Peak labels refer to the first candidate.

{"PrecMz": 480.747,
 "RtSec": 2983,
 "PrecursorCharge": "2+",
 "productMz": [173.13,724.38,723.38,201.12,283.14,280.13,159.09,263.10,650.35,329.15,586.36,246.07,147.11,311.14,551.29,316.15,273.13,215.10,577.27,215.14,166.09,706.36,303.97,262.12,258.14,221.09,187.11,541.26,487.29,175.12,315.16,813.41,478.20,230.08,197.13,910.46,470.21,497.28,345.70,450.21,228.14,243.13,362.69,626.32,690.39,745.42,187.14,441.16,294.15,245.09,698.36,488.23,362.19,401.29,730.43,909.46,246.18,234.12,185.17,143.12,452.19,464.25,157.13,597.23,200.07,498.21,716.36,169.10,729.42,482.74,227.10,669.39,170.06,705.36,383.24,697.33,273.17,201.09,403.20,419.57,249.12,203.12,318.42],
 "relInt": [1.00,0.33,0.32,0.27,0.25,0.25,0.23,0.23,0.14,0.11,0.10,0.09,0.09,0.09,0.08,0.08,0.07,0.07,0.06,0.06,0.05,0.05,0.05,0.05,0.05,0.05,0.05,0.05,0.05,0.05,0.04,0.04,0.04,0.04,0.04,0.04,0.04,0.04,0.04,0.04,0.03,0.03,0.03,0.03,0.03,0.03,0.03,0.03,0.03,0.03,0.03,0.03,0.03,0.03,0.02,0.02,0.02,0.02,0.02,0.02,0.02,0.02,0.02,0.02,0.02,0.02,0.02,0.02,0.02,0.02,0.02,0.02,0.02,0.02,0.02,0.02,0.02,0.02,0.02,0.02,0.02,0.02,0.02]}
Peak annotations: 147.11 [y1 +K]; 294.15 [y2 +M(ox)]; 464.25 [y4 +GL]; 551.29 [y5 +S]; 650.35 [y6 +V]; 813.41 [y7 +Y]; 311.14 [b2 +FY]; 586.36 [y6-CH4SO]; 283.14 [a2]
Putative peptide: FYVSGLM(ox)K
Estimated confidence: strong, 90%
Competing matches: n/a
Modifications: oxidation on M7; Formula: C45H69N9O12S; Cleavages seen: 6 of 7; From protein: Adipocyte plasma membrane-associated protein (APMAP, Q3T0E5); Neutral mass: 959.479 Da; Stretches of unproven order: G5-L6

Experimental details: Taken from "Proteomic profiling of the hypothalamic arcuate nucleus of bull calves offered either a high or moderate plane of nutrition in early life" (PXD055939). Source species: Bos taurus. Sample conditions: material: hypothalamic arcuate nucleus. Digestion of the proteins employed trypsin. Instrument used: Q Exactive HF. Fragmentation used: HCD.